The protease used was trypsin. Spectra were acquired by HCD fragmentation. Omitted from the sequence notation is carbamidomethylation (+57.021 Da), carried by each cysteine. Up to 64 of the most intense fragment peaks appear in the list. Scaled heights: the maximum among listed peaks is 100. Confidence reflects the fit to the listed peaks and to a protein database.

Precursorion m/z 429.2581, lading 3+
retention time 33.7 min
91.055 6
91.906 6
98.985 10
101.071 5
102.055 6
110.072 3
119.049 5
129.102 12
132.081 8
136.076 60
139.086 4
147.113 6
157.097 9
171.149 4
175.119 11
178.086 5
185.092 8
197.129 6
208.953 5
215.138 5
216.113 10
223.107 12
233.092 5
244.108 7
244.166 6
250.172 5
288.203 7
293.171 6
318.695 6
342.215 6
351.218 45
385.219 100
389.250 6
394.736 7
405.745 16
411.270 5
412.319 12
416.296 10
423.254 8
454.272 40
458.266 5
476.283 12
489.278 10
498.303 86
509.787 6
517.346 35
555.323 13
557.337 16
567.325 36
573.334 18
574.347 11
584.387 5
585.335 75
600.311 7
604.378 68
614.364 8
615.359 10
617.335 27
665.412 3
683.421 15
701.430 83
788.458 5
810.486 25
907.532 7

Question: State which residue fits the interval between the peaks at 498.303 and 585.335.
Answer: The spacing of 87.032 matches serine (S), whose residue mass is 87.032.

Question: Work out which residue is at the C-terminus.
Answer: That is lysine (K).

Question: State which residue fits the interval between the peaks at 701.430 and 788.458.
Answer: Gap: 87.028 | Match: serine (S) | Residue mass: 87.032

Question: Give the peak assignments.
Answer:
y1 147.113
y3 416.296
y4 517.346
y5 604.378
y6 701.430
y6 2+ 351.218
y7 788.458
y7 2+ 394.736
b3 385.219
b4 498.303
b5 585.335
b5 2+ 293.171
y1-H2O 129.102
y4-H2O 2+ 250.172
y6-H2O 683.421
y6-H2O 2+ 342.215
b5-H2O 567.325
a5 557.337
precursor-H2O 3+ 423.254
internal SP-CO 157.097
internal SP 185.092
internal TL-H2O 197.129
internal TL 215.138
internal PSTLR 555.323

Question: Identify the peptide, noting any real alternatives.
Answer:
1. RIDISPSTLRK	99%

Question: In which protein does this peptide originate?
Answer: Bcl-2-associated transcription factor 1 (BCLAF1, Q9NYF8), residues 654 to 664.

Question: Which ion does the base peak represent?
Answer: The ion b3 gives the peak at m/z 385.219; it corresponds to the first 3 residues (RID), charge 1+.